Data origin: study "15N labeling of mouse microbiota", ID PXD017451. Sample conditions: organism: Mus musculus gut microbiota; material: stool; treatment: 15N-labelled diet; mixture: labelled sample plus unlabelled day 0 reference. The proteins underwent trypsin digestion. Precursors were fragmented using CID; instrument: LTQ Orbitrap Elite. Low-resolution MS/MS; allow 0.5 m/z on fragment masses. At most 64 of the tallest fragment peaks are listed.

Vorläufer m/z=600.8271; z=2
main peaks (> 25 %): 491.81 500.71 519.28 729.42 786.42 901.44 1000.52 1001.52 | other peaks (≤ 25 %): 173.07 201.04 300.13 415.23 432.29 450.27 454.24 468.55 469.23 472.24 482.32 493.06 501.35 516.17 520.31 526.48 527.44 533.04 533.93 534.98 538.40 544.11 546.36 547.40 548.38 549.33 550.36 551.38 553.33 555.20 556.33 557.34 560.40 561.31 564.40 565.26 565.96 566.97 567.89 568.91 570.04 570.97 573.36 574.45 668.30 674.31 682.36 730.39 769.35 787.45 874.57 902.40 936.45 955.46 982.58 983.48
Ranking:
* SIVDGPISGEVK: very strong
Share of listed intensity explained: 59%
Bond coverage: 7 of 11
Peptide ends: one end was not made by the enzyme
What each peak is: {"1000.52": "y(10)", "901.44": "y(9)", "500.71": "y(10)^2+", "786.42": "y(8)", "729.42": "y(7)", "491.81": "y(10)-18^2+", "519.28": "y(5)", "1001.52": "y(10) iso1", "902.40": "y(9) iso1", "201.04": "b(2)", "787.45": "y(8) iso1", "173.07": "a(2)", "415.23": "b(4)", "432.29": "y(4)", "730.39": "y(7) iso1", "300.13": "b(3)", "472.24": "b(5)", "520.31": "y(5) iso1", "955.46": "b(10)", "454.24": "b(5)-18", "682.36": "b(7)"}